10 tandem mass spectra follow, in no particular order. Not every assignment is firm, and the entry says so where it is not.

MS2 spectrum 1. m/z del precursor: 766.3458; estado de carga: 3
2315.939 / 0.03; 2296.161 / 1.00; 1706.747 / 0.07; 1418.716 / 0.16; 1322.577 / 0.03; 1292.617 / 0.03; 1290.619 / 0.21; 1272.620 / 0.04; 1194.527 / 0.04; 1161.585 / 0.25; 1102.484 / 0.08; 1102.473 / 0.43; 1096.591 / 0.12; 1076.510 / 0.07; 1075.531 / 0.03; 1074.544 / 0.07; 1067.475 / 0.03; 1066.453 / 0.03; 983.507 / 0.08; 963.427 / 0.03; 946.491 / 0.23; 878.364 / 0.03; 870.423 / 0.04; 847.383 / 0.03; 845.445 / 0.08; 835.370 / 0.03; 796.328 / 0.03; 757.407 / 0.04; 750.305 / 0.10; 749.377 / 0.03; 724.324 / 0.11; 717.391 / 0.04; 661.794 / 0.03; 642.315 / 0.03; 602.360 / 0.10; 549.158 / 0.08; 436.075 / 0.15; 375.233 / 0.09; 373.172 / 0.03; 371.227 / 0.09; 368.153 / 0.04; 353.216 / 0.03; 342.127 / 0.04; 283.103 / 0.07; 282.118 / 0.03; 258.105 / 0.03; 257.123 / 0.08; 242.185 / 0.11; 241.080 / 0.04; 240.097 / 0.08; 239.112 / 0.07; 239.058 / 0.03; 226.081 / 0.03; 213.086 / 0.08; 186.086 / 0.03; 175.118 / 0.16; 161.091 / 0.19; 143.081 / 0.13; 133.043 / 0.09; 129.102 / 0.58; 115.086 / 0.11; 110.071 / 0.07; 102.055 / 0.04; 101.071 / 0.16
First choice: AAC(+57.02)EQLHQQQQQQQEETAAA (85%)
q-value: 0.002
What each peak is: 101.071 (imm(Q)) | 102.055 (imm(E)) | 110.071 (imm(H)) | 115.086 (a2) | 133.043 (imm(C(cam))) | 143.081 (b2) | 161.091 (y2) | 661.794 (b11(2+)) | 847.383 (y8) | 1066.453 (b9) | 1194.527 (b10) | 1322.577 (b11) | 1706.747 (b14)

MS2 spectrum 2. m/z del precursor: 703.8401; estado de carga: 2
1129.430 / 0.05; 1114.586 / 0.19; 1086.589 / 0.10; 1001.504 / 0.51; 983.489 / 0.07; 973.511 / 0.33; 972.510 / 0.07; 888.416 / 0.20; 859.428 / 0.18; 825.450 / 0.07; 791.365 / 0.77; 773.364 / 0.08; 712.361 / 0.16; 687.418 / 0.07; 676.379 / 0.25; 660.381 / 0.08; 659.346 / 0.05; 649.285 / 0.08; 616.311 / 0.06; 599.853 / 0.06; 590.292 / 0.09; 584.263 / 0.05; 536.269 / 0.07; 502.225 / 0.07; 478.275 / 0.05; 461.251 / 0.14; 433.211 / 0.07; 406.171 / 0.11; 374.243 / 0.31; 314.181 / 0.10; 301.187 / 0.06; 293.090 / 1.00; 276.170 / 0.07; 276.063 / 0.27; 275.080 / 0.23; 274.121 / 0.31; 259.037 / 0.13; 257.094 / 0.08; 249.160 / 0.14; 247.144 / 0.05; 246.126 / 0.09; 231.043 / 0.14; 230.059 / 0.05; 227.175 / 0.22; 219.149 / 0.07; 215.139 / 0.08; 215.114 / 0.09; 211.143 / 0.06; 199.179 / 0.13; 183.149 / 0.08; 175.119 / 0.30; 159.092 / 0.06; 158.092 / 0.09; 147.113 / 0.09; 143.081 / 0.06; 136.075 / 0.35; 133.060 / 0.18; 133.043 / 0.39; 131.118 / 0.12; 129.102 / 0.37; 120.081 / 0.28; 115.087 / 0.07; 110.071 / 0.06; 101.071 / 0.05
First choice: AAFKGDSGGPLLC(+57.02)N (99%)
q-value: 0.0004
What each peak is: 115.087 (a2) | 120.081 (imm(F)) | 133.043 (imm(C(cam))) | 133.060 (y1) | 143.081 (b2) | 275.080 (y2-18) | 276.063 (y2-17) | 293.090 (y2) | 406.171 (y3) | 590.292 (b6) | 616.311 (y5) | 773.364 (b9-18) | 791.365 (b9) | 888.416 (b10) | 973.511 (a11) | 983.489 (b11-18) | 1001.504 (b11) | 1086.589 (a12) | 1114.586 (b12)

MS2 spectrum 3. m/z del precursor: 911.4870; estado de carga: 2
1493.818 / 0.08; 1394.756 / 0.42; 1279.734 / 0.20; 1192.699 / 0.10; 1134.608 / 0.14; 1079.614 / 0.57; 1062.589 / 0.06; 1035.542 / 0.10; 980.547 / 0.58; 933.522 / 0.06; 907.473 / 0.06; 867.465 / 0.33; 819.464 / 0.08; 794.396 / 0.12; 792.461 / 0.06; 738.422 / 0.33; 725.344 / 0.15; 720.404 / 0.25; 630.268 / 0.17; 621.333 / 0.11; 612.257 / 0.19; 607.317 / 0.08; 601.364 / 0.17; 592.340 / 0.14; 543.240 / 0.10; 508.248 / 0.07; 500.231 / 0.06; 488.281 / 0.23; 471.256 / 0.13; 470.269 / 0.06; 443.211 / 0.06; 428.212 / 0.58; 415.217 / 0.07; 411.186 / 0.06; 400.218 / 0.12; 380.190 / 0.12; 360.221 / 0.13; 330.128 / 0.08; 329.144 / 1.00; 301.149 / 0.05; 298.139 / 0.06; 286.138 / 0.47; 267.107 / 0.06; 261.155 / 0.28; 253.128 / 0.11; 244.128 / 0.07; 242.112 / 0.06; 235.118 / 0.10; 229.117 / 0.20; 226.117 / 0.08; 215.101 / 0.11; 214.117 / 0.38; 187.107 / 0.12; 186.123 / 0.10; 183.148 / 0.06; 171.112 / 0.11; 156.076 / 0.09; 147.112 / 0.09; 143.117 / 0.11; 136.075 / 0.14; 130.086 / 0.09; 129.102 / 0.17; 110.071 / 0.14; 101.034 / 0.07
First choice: (+43.01)-GLDVDSLVIEHIQVNK (90%)
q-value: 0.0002
What each peak is: 101.034 (b1) | 110.071 (imm(H)) | 129.102 (y1-18) | 130.086 (y1-17) | 147.112 (y1) | 186.123 (a2) | 187.107 (int DV-28) | 214.117 (b2) | 215.101 (int DV) | 229.117 (int LD) | 244.128 (y2-17) | 261.155 (y2) | 267.107 (int EH) | 301.149 (a3) | 329.144 (b3) | 330.128 (int DVD) | 360.221 (y3) | 380.190 (int IEH) | 400.218 (a4) | 415.217 (int VDSL) | 428.212 (b4) | 443.211 (int LDVD) | 470.269 (y4-18) | 471.256 (y4-17) | 488.281 (y4) | 508.248 (int EHIQ) | 543.240 (b5) | 601.364 (y5) | 612.257 (b6-18) | 630.268 (b6) | 725.344 (b7-18) | 738.422 (y6) | 867.465 (y7) | 980.547 (y8) | 1062.589 (y9-17) | 1079.614 (y9) | 1192.699 (y10) | 1279.734 (y11) | 1394.756 (y12) | 1493.818 (y13)

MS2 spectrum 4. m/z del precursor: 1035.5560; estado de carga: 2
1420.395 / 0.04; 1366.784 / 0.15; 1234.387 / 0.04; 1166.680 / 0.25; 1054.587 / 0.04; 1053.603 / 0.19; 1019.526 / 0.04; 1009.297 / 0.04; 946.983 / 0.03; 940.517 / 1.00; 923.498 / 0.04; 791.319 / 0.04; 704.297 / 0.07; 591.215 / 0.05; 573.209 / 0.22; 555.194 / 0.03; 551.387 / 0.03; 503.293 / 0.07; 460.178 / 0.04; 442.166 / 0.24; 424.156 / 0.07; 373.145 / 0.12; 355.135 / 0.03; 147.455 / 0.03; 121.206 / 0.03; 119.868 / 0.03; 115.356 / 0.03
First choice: (+43.01)-GNGTSMISLIIPPKDQISR (40%)
What each peak is: 355.135 (b4-18) | 373.145 (b4) | 442.166 (b5-18) | 460.178 (b5) | 503.293 (y4) | 573.209 (b6-18) | 591.215 (b6) | 704.297 (b7) | 923.498 (y8-17) | 940.517 (y8) | 1053.603 (y9) | 1166.680 (y10) | 1366.784 (y12)

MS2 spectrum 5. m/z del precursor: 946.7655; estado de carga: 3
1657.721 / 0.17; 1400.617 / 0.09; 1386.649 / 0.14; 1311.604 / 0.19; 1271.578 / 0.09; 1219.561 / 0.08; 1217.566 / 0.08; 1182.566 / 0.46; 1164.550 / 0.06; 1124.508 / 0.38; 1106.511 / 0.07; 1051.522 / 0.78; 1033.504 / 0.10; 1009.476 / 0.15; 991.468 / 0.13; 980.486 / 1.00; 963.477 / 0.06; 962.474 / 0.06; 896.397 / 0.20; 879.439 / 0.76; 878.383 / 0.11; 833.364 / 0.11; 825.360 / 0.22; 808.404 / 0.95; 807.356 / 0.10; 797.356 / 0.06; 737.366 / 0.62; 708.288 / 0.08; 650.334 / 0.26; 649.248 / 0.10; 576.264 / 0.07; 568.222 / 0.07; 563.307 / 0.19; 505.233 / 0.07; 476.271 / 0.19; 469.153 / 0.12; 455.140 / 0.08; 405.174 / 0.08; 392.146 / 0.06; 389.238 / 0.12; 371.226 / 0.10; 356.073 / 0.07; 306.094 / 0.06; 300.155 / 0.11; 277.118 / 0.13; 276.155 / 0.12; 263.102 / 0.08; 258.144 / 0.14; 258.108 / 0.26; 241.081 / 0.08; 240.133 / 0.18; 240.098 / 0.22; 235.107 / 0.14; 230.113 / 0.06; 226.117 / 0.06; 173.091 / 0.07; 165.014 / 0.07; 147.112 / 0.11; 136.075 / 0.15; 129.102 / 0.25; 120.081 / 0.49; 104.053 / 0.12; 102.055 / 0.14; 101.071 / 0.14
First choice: EKLC(+57.02)YVALDFEQ(+0.98)EMAMAASSSSLEK (85%)
What each peak is: 102.055 (a1) | 104.053 (imm(M)) | 120.081 (imm(F)) | 129.102 (y1-18) | 136.075 (imm(Y)) | 147.112 (y1) | 230.113 (int AAS) | 240.133 (b2-18) | 258.144 (b2) | 276.155 (y2) | 300.155 (int ALD) | 371.226 (b3) | 389.238 (y3) | 392.146 (int DFE) | 476.271 (y4) | 563.307 (y5) | 650.334 (y6) | 737.366 (y7) | 808.404 (y8) | 879.439 (y9)

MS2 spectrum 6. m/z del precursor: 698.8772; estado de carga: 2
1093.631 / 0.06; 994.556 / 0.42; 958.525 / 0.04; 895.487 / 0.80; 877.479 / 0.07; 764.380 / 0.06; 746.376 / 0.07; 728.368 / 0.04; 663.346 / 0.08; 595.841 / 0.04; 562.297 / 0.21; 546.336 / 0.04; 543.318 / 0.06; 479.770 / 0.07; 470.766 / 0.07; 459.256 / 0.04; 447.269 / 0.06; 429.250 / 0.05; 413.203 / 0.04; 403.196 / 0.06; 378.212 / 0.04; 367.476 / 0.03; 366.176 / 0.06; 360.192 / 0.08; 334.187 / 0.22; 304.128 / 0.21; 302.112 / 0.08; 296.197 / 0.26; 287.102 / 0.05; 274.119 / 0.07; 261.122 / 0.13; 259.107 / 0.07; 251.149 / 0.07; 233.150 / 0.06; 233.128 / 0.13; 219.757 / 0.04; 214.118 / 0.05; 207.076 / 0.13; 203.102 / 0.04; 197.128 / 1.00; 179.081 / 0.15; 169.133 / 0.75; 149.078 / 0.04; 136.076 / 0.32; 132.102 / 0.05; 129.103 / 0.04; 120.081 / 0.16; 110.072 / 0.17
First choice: (+43.01)-YPVVPVHLDTTI (90%)
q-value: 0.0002
What each peak is: 110.072 (imm(H)) | 132.102 (y1) | 136.076 (imm(Y)) | 179.081 (a1) | 207.076 (b1) | 233.150 (y2) | 296.197 (int PVV) | 304.128 (b2) | 334.187 (int PVH) | 366.176 (int HLD) | 403.196 (b3) | 447.269 (int PVHL) | 562.297 (int PVHLD) | 595.841 (y11(2+)) | 663.346 (int PVHLDT) | 877.479 (y8-18) | 895.487 (y8) | 994.556 (y9) | 1093.631 (y10)

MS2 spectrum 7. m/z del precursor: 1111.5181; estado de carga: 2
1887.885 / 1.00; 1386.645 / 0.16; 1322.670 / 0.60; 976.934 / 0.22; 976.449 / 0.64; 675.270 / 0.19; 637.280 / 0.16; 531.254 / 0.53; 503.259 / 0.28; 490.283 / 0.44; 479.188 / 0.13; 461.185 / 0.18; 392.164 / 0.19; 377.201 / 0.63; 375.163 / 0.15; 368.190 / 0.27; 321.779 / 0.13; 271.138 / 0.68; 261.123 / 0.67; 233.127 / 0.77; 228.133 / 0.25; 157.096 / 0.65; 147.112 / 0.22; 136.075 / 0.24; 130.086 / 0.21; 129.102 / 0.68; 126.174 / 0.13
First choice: (+43.01)-INPYMSSPC(+57.02)HIEM(+15.99)ILTEK (35%)
What each peak is: 129.102 (a1) | 130.086 (y1-17) | 136.075 (imm(Y)) | 147.112 (y1) | 157.096 (b1) | 233.127 (int PY-28) | 261.123 (int PY) | 271.138 (b2) | 368.190 (b3) | 375.163 (int NPY) | 377.201 (y3) | 392.164 (int PYM) | 490.283 (y4) | 503.259 (a4) | 531.254 (b4) | 976.449 (y16(2+)) | 1322.670 (y11-64) | 1887.885 (y16-64)

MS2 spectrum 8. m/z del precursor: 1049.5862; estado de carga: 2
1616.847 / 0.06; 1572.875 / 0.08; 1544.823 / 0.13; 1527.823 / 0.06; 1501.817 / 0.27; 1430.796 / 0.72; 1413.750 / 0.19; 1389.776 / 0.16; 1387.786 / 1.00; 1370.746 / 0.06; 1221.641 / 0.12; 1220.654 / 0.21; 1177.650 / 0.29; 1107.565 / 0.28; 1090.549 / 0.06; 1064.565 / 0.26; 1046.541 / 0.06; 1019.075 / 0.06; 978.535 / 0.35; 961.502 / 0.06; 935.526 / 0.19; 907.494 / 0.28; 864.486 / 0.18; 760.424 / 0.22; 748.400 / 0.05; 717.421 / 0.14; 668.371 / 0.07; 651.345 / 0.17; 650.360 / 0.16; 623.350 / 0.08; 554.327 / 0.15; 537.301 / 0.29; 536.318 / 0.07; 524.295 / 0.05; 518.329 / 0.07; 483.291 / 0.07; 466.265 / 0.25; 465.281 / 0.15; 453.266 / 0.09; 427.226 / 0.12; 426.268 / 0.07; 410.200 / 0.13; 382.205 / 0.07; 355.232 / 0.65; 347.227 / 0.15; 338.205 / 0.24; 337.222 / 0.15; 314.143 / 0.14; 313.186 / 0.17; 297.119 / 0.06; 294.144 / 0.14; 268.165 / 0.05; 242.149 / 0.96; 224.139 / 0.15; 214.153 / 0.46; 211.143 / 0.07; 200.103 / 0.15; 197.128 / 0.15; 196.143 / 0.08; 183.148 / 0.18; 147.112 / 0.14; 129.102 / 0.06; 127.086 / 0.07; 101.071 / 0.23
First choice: QLLQANPILEAFGNAK(+43.01)TVK (90%)
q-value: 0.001
What each peak is: 101.071 (a1) | 129.102 (y1-18) | 147.112 (y1) | 183.148 (int PI-28) | 200.103 (int QA) | 211.143 (int PI) | 214.153 (a2) | 224.139 (b2-18) | 242.149 (b2) | 313.186 (int LQA) | 314.143 (int QAN) | 337.222 (b3-18) | 338.205 (b3-17) | 347.227 (y3) | 355.232 (b3) | 426.268 (int LLQA) | 427.226 (int LQAN) | 453.266 (int PILE) | 465.281 (b4-18) | 466.265 (b4-17) | 483.291 (b4) | 518.329 (y4) | 536.318 (b5-18) | 537.301 (b5-17) | 554.327 (b5) | 650.360 (b6-18) | 651.345 (b6-17) | 668.371 (b6) | 748.400 (b7-17) | 760.424 (y7) | 907.494 (y8) | 961.502 (y9-17) | 978.535 (y9) | 1090.549 (y10-17) | 1107.565 (y10) | 1220.654 (y11) | 1413.750 (y13-17) | 1430.796 (y13) | 1527.823 (y14-17) | 1544.823 (y14)

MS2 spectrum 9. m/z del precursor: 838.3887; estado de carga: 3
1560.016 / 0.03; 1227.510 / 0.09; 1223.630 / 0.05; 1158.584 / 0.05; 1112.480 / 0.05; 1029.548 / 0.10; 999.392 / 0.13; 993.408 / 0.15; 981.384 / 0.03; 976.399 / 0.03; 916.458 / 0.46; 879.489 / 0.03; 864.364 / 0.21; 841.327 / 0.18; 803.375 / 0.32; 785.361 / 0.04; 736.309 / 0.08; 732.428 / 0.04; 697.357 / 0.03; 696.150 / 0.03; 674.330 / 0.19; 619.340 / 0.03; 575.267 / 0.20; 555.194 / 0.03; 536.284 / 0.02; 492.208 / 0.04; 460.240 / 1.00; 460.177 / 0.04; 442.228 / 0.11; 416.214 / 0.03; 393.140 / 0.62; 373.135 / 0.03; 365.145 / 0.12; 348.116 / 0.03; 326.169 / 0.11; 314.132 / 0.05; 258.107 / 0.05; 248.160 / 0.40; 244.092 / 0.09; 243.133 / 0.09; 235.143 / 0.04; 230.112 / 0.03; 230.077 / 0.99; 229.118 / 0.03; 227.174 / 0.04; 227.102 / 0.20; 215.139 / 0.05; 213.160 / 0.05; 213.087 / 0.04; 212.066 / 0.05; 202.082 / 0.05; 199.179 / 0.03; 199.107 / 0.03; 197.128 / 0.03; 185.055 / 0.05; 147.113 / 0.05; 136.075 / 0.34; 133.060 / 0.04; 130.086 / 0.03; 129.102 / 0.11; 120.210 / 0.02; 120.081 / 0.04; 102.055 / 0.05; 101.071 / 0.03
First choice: DNYVPEVSALDQEIIEVDPDTK, carrying an aluminium ion in place of three protons (+23.958 Da) at an undetermined site (90%)
What each peak is: 101.071 (imm(Q)) | 102.055 (imm(E)) | 129.102 (y1-18) | 130.086 (y1-17) | 136.075 (imm(Y)) | 147.113 (y1) | 197.128 (int VP) | 199.179 (int II-28) | 202.082 (a2) | 212.066 (b2-18) | 213.087 (int DP) | 215.139 (int EI-28) | 227.174 (int II) | 229.118 (int LD) | 230.077 (b2) | 230.112 (int QE-28) | 243.133 (int EI) | 244.092 (int DQ) | 248.160 (y2) | 258.107 (int QE) | 314.132 (int PDT) | 365.145 (a3) | 373.135 (int DQE) | 393.140 (b3) | 442.228 (y4-18) | 460.240 (y4) | 492.208 (b4) | 575.267 (y5) | 674.330 (y6) | 785.361 (y7-18) | 803.375 (y7) | 841.327 (b7) | 916.458 (y8) | 981.384 (b9-18) | 999.392 (b9) | 1029.548 (y9) | 1112.480 (b10) | 1158.584 (y10) | 1227.510 (b11)

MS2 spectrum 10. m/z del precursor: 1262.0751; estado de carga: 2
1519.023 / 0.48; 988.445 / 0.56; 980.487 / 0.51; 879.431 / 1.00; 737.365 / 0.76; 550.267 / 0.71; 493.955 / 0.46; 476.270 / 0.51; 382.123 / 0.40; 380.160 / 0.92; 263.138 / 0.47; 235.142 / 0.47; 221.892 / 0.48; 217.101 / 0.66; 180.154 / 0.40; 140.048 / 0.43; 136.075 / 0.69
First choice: LCYVALDFEQEMAMAASSSSLEK (90%)
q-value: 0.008
What each peak is: 136.075 (imm(Y)) | 217.101 (b2) | 235.142 (int YV-28) | 263.138 (int YV) | 380.160 (b3) | 476.270 (y4) | 550.267 (b5) | 737.365 (y7) | 879.431 (y9)

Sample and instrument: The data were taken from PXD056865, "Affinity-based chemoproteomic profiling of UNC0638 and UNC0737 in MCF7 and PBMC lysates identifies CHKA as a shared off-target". Derived from Homo sapiens. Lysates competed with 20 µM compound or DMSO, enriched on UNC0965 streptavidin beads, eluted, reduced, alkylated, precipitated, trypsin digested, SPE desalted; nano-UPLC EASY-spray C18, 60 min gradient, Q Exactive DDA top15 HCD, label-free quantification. Protein digestion was performed with trypsin. For these measurements the instrument was Q Exactive. Processing: isotope clusters collapsed and converted to charge 1; other peaks left as measured.